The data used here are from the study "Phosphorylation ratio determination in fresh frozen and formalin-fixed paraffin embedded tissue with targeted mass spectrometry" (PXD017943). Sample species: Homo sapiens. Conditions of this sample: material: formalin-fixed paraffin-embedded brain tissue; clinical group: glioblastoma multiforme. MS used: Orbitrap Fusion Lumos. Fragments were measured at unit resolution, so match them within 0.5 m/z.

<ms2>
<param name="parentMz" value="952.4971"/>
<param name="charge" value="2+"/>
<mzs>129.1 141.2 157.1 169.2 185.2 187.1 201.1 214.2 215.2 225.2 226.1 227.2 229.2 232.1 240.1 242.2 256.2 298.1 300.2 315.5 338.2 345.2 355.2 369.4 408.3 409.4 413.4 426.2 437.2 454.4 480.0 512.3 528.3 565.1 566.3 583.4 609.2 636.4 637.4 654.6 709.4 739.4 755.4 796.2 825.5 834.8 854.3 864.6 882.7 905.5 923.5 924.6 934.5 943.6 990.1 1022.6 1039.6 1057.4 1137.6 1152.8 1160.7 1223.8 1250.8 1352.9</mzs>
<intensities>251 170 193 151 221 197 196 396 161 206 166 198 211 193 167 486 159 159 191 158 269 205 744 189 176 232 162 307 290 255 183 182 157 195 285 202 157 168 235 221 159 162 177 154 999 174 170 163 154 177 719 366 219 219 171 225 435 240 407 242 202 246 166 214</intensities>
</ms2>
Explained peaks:
232.1,y(2)
345.2,y(3)
755.4,y(7)
923.5,y(9)
1022.6,y(10)
1137.6,y(11)
1250.8,y(12)
242.2,b(2)
355.2,b(3)
454.4,b(4)
583.4,b(5)
654.6,b(6)
882.7,b(8)
825.5,y(9)-98
413.4,y(9)-98(2+)
1039.6,y(11)-98
225.2,b(2)-17
338.2,b(3)-17
566.3,b(5)-17
636.4,b(6)-18
637.4,b(6)-17
864.6,b(8)-18
214.2,a(2)
739.4,a(7)
943.6,prec-18(2+)
Best match: QLLVEAIDVPAGTAT(+79.97)LGR
Confidence: 65%
Could also be: QLLVEAIDVPAGT(+79.97)ATLGR (prob. 35%)
The fragments leave the site open.
Protein: Integrin beta-4 (ITGB4, P16144)
Residues: 959-976
Species: Homo sapiens
Measured neutral mass: 1902.980 Da